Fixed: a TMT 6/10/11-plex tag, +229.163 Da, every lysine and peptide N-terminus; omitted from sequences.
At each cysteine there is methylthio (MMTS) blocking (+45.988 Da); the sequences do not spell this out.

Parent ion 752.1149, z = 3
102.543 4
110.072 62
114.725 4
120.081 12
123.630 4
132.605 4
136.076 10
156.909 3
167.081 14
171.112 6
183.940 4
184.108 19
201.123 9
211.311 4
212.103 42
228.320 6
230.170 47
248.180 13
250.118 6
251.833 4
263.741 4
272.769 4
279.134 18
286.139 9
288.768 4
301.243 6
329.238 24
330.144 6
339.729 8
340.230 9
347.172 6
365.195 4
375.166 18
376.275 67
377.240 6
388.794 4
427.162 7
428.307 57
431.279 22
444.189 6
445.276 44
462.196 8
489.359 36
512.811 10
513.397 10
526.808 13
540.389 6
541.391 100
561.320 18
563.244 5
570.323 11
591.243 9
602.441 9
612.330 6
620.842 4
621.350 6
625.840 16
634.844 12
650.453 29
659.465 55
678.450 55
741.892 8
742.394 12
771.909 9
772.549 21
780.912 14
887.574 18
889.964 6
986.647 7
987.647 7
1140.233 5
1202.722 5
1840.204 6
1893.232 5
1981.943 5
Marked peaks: 376.28 y1, 489.36 y2, 602.44 y3, 659.47 y4, 772.55 y5, 887.57 y6, 986.65 y7, 1202.72 y9, 329.24 b1, 428.31 b2, 541.39 b3, 678.45 b4, 339.73 b4^2, 445.28 b6^2, 526.81 b7^2, 570.32 b8^2, 634.84 b9^2, 741.89 b11^2, 561.32 b8-18^2, 625.84 b9-18^2, 301.24 a1, 513.40 a3, 650.45 a4, 171.11 internal IG, 184.11 internal PN-28, 212.10 internal PN, 286.14 internal DIG, 375.17 internal PNY, 462.20 internal PNYS, 591.24 internal PNYSE, 110.07 Imm-H, 136.08 Imm-Y, 230.17 intact tag, 742.39 b11^2 isotope, 987.65 y7 isotope
Leading candidate: VVLHPNYSEVDIGLIK
ID confidence: near certain
Other possibilities: none
Mods: only the fixed ones | Monoisotopic mass: 2253.3138 Da | Precursor error: +4.0 ppm | Share of listed intensity explained: 76% | Cleavages seen: 14 of 15 | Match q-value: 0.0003 | Protein match: Haptoglobin (HP, P19007)

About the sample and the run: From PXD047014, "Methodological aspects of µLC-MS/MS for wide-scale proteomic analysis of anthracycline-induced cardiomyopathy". Organism of origin: Oryctolagus cuniculus. LV myocardium lysed in SDC/urea, TCEP/MMTS, acetone precipitation, Lys-C/trypsin digestion, TMT 10-plex labelling and pooling, high-pH reversed-phase fractionation, microflow (HALO C18, 1 mm) or nanoflow LC on Q Exactive Plus, positive mode MS2. Experimental condition: strain: New Zealand White; material: left ventricular myocardium; tmt channels: daunorubicin-treated and saline control, 3 animals each. The peptides result from digestion with trypsin. For these spectra the fragmentation method was HCD.